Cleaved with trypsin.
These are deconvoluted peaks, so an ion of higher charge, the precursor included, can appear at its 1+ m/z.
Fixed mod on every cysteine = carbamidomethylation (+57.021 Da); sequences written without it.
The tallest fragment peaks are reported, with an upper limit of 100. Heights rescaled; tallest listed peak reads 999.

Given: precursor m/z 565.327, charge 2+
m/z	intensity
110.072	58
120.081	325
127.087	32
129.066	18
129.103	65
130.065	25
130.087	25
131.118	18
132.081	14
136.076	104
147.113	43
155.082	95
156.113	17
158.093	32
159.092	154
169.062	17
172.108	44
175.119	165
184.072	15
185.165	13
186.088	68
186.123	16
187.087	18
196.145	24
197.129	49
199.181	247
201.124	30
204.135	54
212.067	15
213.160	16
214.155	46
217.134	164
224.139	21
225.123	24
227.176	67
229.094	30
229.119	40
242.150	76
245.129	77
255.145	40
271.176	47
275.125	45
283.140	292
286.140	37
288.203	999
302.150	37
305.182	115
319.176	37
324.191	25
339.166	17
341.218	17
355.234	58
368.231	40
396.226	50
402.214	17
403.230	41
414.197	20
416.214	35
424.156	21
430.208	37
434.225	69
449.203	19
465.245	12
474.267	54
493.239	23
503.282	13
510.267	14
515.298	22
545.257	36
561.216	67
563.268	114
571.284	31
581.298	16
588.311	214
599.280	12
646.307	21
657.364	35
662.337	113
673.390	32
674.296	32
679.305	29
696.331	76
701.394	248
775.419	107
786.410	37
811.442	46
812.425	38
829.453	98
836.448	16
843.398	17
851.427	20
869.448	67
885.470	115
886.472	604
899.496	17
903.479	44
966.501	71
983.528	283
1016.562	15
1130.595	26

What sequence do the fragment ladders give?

A neutral mass of 1128.639 Da follows from the precursor at m/z 565.327 with charge 2+.

y series, C-terminal residue first, counted from water plus a proton (19.018):
y1 147.113: +128.095 = K
y2 204.135: +57.022 = G
y3 305.182: +101.047 = T
y4 434.225: +129.043 = E
y5 563.268: +129.043 = E
y6 662.337: +99.069 = V
y7 775.419: +113.082 = L/I
y8 903.479: +128.060 = Q
y9 1016.562: +113.083 = L/I
How far from the last y ion to MH+? 113.08 = L/I

From the N-terminus, the b series, with one proton (1.007) as its origin:
b2 227.176: +226.169 = perhaps L/I + L/I
b3 355.234: +128.058 = Q

The spectrum is assigned to LLQLVEETGK, calculated mass 1128.639 Da. The masses do not tell L from I, so that choice is not read from the ladders.

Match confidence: almost certain
Peak labels: 199.181 = a2 | 885.470 = y8-H2O | 305.182 = y3 | 563.268 = y5 | 662.337 = y6 | 775.419 = y7 | 434.225 = y4 | 227.176 = b2 | 129.103 = y1-H2O | 355.234 = b3 | 204.135 = y2 | 903.479 = y8 | 147.113 = y1 | 545.257 = y5-H2O | 416.214 = y4-H2O | 130.087 = y1-NH3 | 341.218 = internal-QLV | 186.123 = y2-H2O | 1016.562 = y9